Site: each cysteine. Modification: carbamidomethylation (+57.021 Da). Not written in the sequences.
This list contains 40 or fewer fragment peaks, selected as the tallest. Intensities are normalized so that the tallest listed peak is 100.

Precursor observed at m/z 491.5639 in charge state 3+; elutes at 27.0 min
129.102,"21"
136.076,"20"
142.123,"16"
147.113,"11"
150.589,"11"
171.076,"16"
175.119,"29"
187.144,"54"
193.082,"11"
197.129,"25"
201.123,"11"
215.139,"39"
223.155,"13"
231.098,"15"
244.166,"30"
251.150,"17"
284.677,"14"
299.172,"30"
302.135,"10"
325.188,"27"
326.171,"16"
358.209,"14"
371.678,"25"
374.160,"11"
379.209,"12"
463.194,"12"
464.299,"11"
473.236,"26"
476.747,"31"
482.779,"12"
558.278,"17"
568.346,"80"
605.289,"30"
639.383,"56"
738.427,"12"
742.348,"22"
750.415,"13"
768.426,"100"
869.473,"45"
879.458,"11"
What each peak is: imm Y at 136.076 | y1 at 175.119 | y6^2 at 371.678 | y8^2 at 476.747 | y9^2 at 558.278 | y5 at 605.289 | y6 at 742.348
Ranked matches: {"NQDYPIHSVEDR": "85%"}
Calculated mass: 1471.6692 Da
Matched intensity: 18%
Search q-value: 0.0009
Organism: Homo sapiens
Measured neutral mass: 1471.670 Da
Termini: one end was not made by the enzyme

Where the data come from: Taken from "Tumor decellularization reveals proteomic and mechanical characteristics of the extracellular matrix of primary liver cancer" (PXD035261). This one is from Homo sapiens. The enzyme used for digestion was trypsin. The mass spectrometer used was Orbitrap Fusion Lumos, with HCD as the fragmentation method.